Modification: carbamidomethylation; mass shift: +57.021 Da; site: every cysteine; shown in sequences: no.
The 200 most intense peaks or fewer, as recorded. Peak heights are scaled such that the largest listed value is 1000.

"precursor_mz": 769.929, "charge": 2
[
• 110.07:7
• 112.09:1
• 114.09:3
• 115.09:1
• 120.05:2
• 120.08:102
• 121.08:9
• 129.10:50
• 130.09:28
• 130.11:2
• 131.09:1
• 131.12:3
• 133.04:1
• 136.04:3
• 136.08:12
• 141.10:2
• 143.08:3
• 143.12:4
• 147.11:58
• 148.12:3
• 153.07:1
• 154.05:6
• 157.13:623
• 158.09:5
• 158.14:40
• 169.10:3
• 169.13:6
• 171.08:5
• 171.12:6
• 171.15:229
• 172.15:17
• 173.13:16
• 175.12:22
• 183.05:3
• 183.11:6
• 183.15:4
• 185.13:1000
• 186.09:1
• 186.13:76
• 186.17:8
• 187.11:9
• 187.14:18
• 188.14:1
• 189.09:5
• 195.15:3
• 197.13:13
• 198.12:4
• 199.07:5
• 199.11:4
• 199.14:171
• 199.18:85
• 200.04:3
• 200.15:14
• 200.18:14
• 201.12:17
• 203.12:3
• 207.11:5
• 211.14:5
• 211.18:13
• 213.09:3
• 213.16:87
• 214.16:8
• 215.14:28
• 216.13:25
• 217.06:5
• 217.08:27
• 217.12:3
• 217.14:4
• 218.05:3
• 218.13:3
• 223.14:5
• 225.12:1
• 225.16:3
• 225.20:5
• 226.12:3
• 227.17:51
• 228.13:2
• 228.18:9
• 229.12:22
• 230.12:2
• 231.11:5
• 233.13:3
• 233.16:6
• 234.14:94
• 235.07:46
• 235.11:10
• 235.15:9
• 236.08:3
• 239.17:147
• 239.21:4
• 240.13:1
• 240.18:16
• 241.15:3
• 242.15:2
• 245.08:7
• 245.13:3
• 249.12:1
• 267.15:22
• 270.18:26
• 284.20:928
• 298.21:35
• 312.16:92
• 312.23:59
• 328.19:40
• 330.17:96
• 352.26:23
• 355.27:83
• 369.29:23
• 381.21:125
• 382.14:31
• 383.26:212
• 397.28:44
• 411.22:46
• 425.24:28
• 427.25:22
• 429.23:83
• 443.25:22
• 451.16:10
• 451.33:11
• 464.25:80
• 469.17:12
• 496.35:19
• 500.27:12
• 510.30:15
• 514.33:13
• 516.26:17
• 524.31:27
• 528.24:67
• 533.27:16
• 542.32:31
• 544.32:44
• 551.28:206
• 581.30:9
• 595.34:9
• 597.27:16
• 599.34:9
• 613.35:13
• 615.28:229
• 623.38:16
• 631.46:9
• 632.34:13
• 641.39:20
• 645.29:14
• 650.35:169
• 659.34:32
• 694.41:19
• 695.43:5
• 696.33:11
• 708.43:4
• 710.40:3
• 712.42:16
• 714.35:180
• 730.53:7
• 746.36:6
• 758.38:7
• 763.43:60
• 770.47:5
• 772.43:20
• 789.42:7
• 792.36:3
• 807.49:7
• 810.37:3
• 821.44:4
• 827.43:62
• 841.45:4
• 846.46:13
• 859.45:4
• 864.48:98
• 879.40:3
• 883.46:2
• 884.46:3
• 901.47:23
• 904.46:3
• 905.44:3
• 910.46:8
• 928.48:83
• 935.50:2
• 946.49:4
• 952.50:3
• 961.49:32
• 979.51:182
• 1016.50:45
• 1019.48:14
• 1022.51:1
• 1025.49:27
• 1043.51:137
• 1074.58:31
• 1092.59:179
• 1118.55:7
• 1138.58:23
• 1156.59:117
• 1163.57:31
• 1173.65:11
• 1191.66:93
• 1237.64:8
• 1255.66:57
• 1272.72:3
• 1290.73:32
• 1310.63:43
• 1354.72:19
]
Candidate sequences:
1) AIVVLDTIVSM(ox)FSK - 99%
Chemical formula: C70H119N15O21S | Calculated monoisotopic mass: 1537.8426 Da | Share of listed intensity explained: 82% | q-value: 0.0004 | Precursor neutral mass: 1537.843 Da | Order not shown by the fragments: A1-I2
Interpreted peaks:
120.08 imm F
121.08 imm F+i
129.10 y1-H2O
130.09 y1-NH3
130.11 y1-H2O+i
131.09 y1-NH3+i
147.11 y1
148.12 y1+i
157.13 a2
158.14 a2+i
169.10 int VS-H2O
171.15 int VV-CO
172.15 int VV-CO+i
185.13 b2
186.13 b2+i
187.11 int VS
187.14 int TI-CO
189.09 int DT-CO
197.13 int TI-H2O
199.07 int DT-H2O
199.14 int VV
200.15 int VV+i
201.12 int LD-CO
207.11 int FS-CO
213.16 int IV
214.16 int IV+i
215.14 int TI
216.13 y2-H2O
217.06 int SM(ox)-H2O
217.08 int DT
217.12 y2-NH3
229.12 int LD
230.12 int LD+i
234.14 y2
235.07 int SM(ox)
235.11 int FS
235.15 y2+i
236.08 int SM(ox)+i
284.20 b3
312.16 int LDT-H2O
312.23 int IVV
328.19 int VLD
330.17 int LDT
355.27 a4
381.21 y3
382.14 int SM(ox)F
383.26 b4
427.25 int VVLD
429.23 int VLDT
443.25 int LDTI
464.25 y4-CH4SO
469.17 int SM(ox)FS
528.24 y4
551.28 y5-CH4SO
597.27 y5-H2O
615.28 y5
650.35 y6-CH4SO
694.41 b7-H2O
696.33 y6-H2O
712.42 b7
714.35 y6
763.43 y7-CH4SO
807.49 b8-H2O
827.43 y7
864.48 y8-CH4SO
910.46 y8-H2O
928.48 y8
979.51 y9-CH4SO
1025.49 y9-H2O
1043.51 y9
1092.59 y10-CH4SO
1138.58 y10-H2O
1156.59 y10
1191.66 y11-CH4SO
1237.64 y11-H2O
1255.66 y11
1290.73 y12-CH4SO
1354.72 y12

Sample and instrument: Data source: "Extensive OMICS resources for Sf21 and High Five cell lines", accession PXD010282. Organisms in this study: Spodoptera frugiperda and Trichoplusia ni. Sample conditions: strain: Sf21; material: cells; extract: tryptic peptides, high pH reversed-phase prefractionated; method: MaxQuant Andromeda peak list, HCD FTMS. Protein digestion was performed with trypsin. Fragments with a clear isotope pattern were recalculated as singly charged ions.